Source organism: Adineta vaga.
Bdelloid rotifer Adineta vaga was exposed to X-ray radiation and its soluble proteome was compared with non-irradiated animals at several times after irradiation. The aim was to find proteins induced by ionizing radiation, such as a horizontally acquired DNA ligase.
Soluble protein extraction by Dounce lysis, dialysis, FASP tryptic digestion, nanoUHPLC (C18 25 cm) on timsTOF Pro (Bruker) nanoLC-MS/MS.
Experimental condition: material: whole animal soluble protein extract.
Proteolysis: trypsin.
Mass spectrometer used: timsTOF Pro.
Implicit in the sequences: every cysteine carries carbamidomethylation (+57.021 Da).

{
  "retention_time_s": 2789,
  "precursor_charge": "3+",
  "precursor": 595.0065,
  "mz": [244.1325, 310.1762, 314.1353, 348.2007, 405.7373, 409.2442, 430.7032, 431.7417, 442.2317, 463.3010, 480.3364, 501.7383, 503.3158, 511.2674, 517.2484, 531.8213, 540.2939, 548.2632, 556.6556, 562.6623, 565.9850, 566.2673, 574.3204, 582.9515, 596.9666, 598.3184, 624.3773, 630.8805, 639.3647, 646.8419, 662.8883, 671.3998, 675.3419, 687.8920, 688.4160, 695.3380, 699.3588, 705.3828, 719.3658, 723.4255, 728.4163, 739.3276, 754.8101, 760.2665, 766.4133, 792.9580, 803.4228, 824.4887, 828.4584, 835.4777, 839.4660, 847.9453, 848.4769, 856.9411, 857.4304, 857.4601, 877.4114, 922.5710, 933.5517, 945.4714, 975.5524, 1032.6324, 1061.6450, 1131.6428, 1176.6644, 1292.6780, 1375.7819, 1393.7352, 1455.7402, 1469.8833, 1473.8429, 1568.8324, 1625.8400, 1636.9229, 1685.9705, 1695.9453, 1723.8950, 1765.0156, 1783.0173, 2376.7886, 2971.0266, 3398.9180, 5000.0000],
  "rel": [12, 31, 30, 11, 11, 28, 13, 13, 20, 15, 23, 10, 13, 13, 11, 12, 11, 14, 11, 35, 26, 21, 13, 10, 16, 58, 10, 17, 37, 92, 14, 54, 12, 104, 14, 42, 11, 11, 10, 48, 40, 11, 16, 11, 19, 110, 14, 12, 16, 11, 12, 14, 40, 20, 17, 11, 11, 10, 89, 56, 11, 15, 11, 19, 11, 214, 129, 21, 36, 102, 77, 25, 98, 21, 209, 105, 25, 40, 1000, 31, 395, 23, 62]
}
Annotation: y2 +YK 310.1762, y3 +V 409.2442, y7 2+ 431.7417, y8 +L 975.5524, y9 +R 1131.6428, y11 2+ +PL 671.3998, y12 +K 1469.8833, y13 2+ +D 792.9580, y14 +T 1685.9705, y14 3+ 562.6623, b3 +PTD 314.1353, b4 +K 442.2317, b12 2+ 687.8920, b13 +V 1473.8429, b14 +Y 1636.9229, y11-NH3 2+ 662.8883, b13-H2O 2+ 728.4163, parent 1783.0173
Suggested sequence: PTDKPLRLPLQDVYK
Match probability: 0.80
Could also be: PTDKPLRLPIQDVYK (0.20)
Observed mass: 1781.998 Da